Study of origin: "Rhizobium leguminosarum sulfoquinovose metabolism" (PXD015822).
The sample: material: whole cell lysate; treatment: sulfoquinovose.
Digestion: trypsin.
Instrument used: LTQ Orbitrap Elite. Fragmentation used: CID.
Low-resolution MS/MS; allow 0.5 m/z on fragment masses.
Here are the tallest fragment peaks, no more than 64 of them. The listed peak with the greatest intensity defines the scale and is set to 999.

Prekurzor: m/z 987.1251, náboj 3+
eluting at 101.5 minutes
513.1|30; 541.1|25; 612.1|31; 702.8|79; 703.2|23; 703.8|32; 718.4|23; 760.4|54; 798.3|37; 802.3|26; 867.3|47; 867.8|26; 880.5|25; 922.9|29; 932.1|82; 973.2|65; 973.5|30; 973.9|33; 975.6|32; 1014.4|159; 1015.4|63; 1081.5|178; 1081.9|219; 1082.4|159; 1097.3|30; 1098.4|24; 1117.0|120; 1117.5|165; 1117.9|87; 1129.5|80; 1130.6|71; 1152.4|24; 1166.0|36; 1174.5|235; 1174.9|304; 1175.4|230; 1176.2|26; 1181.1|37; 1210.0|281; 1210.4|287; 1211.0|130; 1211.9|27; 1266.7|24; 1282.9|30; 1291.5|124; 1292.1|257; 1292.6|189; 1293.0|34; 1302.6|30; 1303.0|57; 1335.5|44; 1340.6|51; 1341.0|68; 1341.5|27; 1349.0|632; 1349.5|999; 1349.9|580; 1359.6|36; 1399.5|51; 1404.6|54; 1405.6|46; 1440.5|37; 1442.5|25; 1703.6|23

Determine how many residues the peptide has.
Residues: 25.

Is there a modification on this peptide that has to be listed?
No, none.

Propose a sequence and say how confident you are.
YVDYADAWIEDVDFKDPDTGQLLDR
Posterior probability: 99%
Other contenders: none in contention

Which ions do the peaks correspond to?
y9: 1014.4
y10 +D: 1129.5
y12 +FK: 1404.6
y12²⁺: 702.8
y13²⁺ +D: 760.4
y15²⁺ +DV: 867.3
y16²⁺ +E: 932.1
y18²⁺ +WI: 1081.9
y19²⁺ +A: 1117.5
y20²⁺ +D: 1174.9
y21²⁺ +A: 1210.4
y22²⁺ +Y: 1291.5
y23²⁺ +D: 1349.5
b4: 541.1
b5 +A: 612.1
b7 +DA: 798.3
b9 +WI: 1097.3
b12 +EDV: 1440.5
b16²⁺: 973.5
y9 isotope: 1015.4
b9 isotope: 1098.4
y10 isotope: 1130.6
y12 isotope: 1405.6

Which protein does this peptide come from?
PrkA family serine protein kinase (A4A59_05830, A0A154I7Q3, Rhizobium leguminosarum), residues 509 to 533 (other genes whose proteins hold it: 10).

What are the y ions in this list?
y9, y10, y12, y13, y15, y16, y18, y19, y20, y21, y22 and y23.